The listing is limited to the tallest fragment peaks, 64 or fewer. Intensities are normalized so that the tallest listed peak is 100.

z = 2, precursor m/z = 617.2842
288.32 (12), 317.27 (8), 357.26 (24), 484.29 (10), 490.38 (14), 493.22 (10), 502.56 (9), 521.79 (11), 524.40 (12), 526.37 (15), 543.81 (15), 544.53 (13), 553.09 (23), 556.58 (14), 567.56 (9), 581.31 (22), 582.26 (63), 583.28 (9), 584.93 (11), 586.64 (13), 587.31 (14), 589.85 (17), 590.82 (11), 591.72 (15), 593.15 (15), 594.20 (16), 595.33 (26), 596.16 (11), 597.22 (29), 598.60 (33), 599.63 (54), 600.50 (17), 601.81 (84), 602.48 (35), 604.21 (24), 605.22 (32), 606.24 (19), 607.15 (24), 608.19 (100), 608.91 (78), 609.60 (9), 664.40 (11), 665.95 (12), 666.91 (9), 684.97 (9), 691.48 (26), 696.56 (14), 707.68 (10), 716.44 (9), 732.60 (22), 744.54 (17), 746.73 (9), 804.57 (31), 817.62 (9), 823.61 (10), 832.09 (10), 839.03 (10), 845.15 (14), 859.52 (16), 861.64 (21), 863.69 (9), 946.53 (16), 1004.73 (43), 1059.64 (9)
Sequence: ADGEELESDIR (98%)
Mods: none; Molecular formula: C49H80N14O23; Bond coverage: 6 of 10; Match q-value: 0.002; Residues the ladder does not order: D2-E4, L6-E7, S8-D9
Assigned peaks:
- y2, 288.32
- b5-H2O, 484.29
- y4, 490.38
- y10^2, 582.26
- parent-H2O^2, 608.19
- y6, 732.60
- b7, 744.54
- y7, 861.64
- b9, 946.53
- b10, 1059.64

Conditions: Sample source (organism): Selaginella moellendorffii. The sample was digested using trypsin. Data were collected on Orbitrap Fusion Lumos. Expect fragment mass errors of up to 0.5 m/z.